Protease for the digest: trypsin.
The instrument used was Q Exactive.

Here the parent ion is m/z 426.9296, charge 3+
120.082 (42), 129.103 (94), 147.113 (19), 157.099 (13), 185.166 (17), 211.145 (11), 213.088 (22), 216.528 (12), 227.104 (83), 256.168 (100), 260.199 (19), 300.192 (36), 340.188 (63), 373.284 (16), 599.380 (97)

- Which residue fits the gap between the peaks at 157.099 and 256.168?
  Peak-to-peak difference 99.069; matches valine (V), residue mass 99.068.

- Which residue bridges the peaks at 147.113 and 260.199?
  The spacing comes out at 113.086. That corresponds to leucine or isoleucine (L/I), residue mass 113.084.

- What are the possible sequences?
  GVVLPDVPEILK, probability 99%

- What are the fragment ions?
  a2 at 129.103, y1 at 147.113, b2 at 157.099, int(LP) at 211.145, int(PD) at 213.088, int(PE) at 227.104, b3 at 256.168, y2 at 260.199, y5^2+ at 300.192, int(PEI) at 340.188, y3 at 373.284, y5 at 599.380

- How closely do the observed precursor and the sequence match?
  The calculated value is m/z 426.9271, and the resulting error is +5.8 ppm.

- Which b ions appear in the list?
  b2 and b3.

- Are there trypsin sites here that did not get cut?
  Missed cleavages: none.

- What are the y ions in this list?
  y1, y2, y3 and y5.